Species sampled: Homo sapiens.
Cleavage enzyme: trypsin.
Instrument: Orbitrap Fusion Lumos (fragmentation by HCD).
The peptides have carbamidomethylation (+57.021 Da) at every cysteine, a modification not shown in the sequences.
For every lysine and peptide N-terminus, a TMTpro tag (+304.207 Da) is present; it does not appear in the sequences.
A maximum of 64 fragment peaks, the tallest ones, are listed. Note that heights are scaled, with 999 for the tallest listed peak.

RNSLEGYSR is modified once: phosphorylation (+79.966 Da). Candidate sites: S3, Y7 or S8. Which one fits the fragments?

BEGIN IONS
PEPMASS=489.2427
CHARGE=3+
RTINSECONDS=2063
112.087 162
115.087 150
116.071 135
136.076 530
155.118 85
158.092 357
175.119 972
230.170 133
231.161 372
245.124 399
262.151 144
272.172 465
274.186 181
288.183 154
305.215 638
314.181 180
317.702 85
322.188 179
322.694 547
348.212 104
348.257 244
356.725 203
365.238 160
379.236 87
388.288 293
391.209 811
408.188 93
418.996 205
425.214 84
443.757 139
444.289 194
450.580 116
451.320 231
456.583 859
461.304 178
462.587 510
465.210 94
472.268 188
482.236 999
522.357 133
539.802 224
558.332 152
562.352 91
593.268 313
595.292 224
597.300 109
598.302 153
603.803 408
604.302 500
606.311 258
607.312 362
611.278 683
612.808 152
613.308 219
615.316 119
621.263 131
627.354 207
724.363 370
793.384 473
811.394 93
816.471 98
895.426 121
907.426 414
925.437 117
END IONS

With the modification on S3 there is a fit to y4 at 482.236, y5 at 611.278 and y6 at 724.363; with it on Y7 there is not. The assignment to S3 agrees with y4 at 482.236, y5 at 611.278 and y6 at 724.363, while the assignment to S8 does not. The site is S3: RNS(ph)LEGYSR.

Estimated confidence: very high, 99%
Annotation: y1 175.119, y2 262.151, y3 425.214, y4 482.236, y5 611.278, y6 724.363, b1 2+ 231.161, b2 2+ 288.183, y1-NH3 158.092, y2-NH3 245.124, y3-NH3 408.188, y4-NH3 465.210, y5-H2O 593.268, y7-H3PO4 793.384, y8-H3PO4 907.426, b2-NH3 558.332, b3-H3PO4 2+ 322.694, b4-H3PO4 2+ 379.236, b5-H3PO4 2+ 443.757, b6-H3PO4 2+ 472.268, precursor-H3PO4 3+ 456.583, imm(R-NH3) 112.087, imm(Y) 136.076, cleaved tag 305.215